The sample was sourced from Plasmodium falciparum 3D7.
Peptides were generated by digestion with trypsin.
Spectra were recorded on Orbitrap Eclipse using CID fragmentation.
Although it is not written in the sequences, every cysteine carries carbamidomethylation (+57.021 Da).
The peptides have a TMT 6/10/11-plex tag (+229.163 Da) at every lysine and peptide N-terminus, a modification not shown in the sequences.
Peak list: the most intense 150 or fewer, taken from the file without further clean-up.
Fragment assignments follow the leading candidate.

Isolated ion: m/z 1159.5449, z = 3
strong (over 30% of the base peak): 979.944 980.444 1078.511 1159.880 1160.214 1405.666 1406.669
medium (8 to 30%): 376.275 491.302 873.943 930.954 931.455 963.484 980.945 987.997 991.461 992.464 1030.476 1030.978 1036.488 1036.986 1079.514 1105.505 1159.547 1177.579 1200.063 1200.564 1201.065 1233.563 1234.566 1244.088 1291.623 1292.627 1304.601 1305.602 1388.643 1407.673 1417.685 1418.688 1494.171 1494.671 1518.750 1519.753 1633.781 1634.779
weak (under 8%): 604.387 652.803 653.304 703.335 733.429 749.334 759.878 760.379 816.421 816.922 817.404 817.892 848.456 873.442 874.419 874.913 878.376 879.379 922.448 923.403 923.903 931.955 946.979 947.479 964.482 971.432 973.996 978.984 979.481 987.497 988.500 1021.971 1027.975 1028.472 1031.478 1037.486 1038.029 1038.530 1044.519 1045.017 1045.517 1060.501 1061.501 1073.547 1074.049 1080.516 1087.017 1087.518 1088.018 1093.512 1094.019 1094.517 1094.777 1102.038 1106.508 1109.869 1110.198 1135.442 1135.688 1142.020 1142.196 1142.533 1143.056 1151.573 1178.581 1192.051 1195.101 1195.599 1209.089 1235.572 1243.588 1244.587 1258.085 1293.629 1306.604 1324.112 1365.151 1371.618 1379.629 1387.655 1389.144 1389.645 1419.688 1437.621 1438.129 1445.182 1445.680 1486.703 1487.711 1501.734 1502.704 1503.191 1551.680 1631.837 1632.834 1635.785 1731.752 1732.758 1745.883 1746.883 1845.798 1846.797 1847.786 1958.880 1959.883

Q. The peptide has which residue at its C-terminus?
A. Lysine (K).

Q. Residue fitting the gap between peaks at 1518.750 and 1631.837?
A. Observed difference: 113.087. Matching residue: leucine or isoleucine (L/I). Residue mass: 113.084.

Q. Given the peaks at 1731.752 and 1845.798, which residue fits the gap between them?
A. Measured gap 114.046 versus residue mass 114.043: a match to asparagine (N).

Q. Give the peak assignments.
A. 376.275 y1; 491.302 y2; 604.387 y3; 733.429 y4; 848.456 y5; 963.484 y6; 1078.511 y7; 1177.579 y8; 1291.623 y9; 1405.666 y10; 703.335 y10^2+; 1518.750 y11; 759.878 y11^2+; 1631.837 y12; 816.421 y12^2+; 1745.883 y13; 873.442 y13^2+; 946.979 y14^2+; 1030.476 y15^2+; 1087.017 y16^2+; 1243.588 y19^2+; 749.334 b4; 878.376 b5; 991.461 b6; 1105.505 b7; 1233.563 b8; 1304.601 b9; 1417.685 b10; 1731.752 b12; 1845.798 b13; 1958.880 b14; 1060.501 y7-H2O; 1387.655 y10-H2O; 1388.643 y10-NH3; 1501.734 y11-NH3; 1021.971 y15-NH3^2+; 1038.029 y16-H3PO4^2+; 1073.547 y17-H3PO4^2+; 1486.703 b11-H3PO4; 1633.781 b12-H3PO4; 1159.547 precursor^3+; 760.379 y11^2+ 13C; 816.922 y12^2+ 13C; 873.943 y13^2+ 13C; 879.379 b5 13C; 947.479 y14^2+ 13C; 964.482 y6 13C; 992.464 b6 13C; 1030.978 y15^2+ 13C; 1031.478 y15^2+ 13C2; 1038.530 y16-H3PO4^2+ 13C; 1061.501 y7-H2O 13C; 1074.049 y17-H3PO4^2+ 13C; 1079.514 y7 13C; 1080.516 y7 13C2; 1087.518 y16^2+ 13C; 1088.018 y16^2+ 13C2; 1106.508 b7 13C; 1178.581 y8 13C; 1234.566 b8 13C; 1235.572 b8 13C2; 1244.088 y19^2+ 13C; 1244.587 y19^2+ 13C2; 1292.627 y9 13C; 1293.629 y9 13C2; 1305.602 b9 13C; 1306.604 b9 13C2; 1389.645 y10-NH3 13C; 1406.669 y10 13C; 1407.673 y10 13C2; 1418.688 b10 13C; 1419.688 b10 13C2; 1487.711 b11-H3PO4 13C; 1519.753 y11 13C; 1632.834 y12 13C; 1634.779 b12-H3PO4 13C; 1635.785 b12-H3PO4 13C2; 1732.758 b12 13C; 1746.883 y13 13C; 1846.797 b13 13C; 1847.786 b13 13C2; 1959.883 b14 13C

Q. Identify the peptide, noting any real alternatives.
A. DM[Oxidation]QEEINQALS[Phospho]FNLINNVDDDEIDK
Confidence in the match: 0.99

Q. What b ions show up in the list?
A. b4, b5, b6, b7, b8, b9, b10, b12, b13 and b14.

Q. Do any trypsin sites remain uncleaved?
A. No missed sites.

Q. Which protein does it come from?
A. Vacuolar-sorting protein SNF7, putative (PF3D7_1243500, A0A144A0N0), residues 144 to 168.